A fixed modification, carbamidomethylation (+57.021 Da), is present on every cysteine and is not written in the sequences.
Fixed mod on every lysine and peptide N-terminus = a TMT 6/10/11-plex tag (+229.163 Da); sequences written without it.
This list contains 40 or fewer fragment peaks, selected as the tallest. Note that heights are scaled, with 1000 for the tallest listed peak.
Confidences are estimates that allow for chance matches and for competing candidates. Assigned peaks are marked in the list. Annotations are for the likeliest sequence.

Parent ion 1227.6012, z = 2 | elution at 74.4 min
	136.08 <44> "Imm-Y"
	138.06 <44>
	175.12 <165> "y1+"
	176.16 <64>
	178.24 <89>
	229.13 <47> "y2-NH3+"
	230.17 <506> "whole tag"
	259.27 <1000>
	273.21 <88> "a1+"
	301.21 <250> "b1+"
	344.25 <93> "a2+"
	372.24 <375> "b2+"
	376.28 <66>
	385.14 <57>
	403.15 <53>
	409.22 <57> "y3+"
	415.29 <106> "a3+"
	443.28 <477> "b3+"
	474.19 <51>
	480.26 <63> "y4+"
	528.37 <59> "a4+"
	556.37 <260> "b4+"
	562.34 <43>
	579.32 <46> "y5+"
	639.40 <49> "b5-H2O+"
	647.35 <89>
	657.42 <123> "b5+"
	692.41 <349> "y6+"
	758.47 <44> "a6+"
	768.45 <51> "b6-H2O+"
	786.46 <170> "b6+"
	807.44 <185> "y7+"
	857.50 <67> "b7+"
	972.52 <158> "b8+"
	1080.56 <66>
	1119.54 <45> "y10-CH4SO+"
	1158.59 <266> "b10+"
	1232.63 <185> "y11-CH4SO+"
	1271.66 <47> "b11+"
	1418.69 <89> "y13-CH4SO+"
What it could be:
* AAALTEADADLNM[Oxidation]DDIVAYAR	99%
Precursor mass error: -2.8 ppm
Matched intensity: 73%
Cleavages seen: 16 of 20
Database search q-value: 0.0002
Protein: Heptaprenylglyceryl phosphate synthase (pcrB, O34790)
Protein positions: 127-147
Organism: Bacillus subtilis

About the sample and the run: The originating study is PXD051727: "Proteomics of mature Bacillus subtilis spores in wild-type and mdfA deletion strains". Organism(s): Bacillus subtilis PY79. Experimental condition: strain: PY79; material: mature spores; extract: high pH reversed-phase peptide fraction; fraction: 1. Protease used: trypsin. The measurements were made on Orbitrap Fusion.